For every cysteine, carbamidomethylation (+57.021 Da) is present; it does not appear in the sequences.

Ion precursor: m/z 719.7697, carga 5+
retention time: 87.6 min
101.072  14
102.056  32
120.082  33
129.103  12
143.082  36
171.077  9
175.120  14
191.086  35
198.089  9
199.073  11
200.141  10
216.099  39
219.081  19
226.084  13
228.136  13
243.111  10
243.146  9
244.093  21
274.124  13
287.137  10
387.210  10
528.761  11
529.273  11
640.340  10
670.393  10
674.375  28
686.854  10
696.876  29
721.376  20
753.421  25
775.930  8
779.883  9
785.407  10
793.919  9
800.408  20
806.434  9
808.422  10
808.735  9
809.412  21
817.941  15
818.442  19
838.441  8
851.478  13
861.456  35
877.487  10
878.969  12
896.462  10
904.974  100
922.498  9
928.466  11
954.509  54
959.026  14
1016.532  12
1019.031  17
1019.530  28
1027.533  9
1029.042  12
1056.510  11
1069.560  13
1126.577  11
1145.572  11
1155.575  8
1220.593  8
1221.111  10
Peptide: SMNKPLEQQVSTNTEVSSEIYQWVRDELKR (very high, 99%)
Chemical formula: C154H248N44O53S
Calculated mass: 3593.7784 Da
Mass error: +9.4 ppm
Explained intensity: 57%
Backbone bonds with an ion: 15 of 29
Protein match: DNA-binding protein SATB1 (SATB1, Q01826)
Location: 356-385
Species: Homo sapiens
Observed mass: 3593.812 Da
Peak annotations:
- 175.120: y1
- 696.876: y10(2+)
- 753.421: y11(2+)
- 817.941: y12(2+)
- 861.456: y13(2+)
- 904.974: y14(2+)
- 954.509: y15(2+)
- 1019.031: y16(2+)
- 1069.560: y17(2+)
- 1126.577: y18(2+)
- 219.081: b2
- 800.408: b7
- 928.466: b8
- 1056.510: b9
- 528.761: b9(2+)
- 1155.575: b10
- 779.883: b14(2+)
- 200.141: y3-NH3(2+)
- 896.462: y14-NH3(2+)
- 191.086: a2
- 198.089: int(TN-H2O)
- 216.099: int(TN)
- 228.136: int(QV)
- 243.146: int(NK)
- 101.072: immonium Q
- 102.056: immonium E
- 818.442: y12(2+) isotope
- 1019.530: y16(2+) isotope

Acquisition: This one is from Homo sapiens. Sample details: extract: whole proteome; method: triplex SILAC (light/medium/heavy), basic reversed-phase fractionation, Q Exactive; silac mix: light DMSO, medium lenalidomide 1 uM, heavy lenalidomide 10 uM; fraction: 15. Protein digestion was performed with trypsin. Peptide fragmentation: HCD.